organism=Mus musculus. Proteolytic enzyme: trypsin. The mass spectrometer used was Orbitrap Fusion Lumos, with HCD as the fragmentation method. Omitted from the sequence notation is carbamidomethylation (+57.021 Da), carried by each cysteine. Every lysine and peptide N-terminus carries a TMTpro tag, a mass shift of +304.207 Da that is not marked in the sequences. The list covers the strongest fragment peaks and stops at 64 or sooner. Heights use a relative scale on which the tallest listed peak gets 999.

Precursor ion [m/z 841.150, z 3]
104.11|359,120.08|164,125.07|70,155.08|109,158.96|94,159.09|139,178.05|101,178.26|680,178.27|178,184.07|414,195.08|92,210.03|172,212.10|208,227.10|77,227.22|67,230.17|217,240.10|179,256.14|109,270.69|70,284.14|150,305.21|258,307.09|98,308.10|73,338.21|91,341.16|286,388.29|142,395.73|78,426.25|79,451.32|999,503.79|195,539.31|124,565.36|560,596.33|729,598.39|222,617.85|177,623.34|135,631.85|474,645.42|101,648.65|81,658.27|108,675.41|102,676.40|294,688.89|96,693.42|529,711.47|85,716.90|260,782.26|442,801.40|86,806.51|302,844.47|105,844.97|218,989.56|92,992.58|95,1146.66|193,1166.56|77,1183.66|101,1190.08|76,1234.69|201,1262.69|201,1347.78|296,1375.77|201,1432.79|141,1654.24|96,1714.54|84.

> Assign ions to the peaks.
120.08 imm(F)
155.08 int GP
159.09 imm(W)
256.14 int PW-CO
284.14 int PW
305.21 intact tag
341.16 int GPW
395.73 b4-NH3²⁺
451.32 y1
503.79 b6²⁺
539.31 b7²⁺
565.36 y2
596.33 b8²⁺
623.34 b9-NH3²⁺
631.85 b9²⁺
675.41 y3-H2O
676.40 y3-NH3
693.42 y3
716.90 b11²⁺
806.51 y4
989.56 b6-NH3
992.58 y5
1146.66 y7
1234.69 a9
1262.69 b9
1347.78 a10
1375.77 b10
1432.79 b11

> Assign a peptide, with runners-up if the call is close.
RQFAAQANAIGPWIQNK (prob. 99%)

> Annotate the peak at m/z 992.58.
The peak at m/z 992.58 comes from y5, that is, the last 5 residues (WIQNK), charge 1+.

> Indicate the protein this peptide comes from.
Alpha-actinin-2 (Actn2, Q9JI91), residues 640 to 656.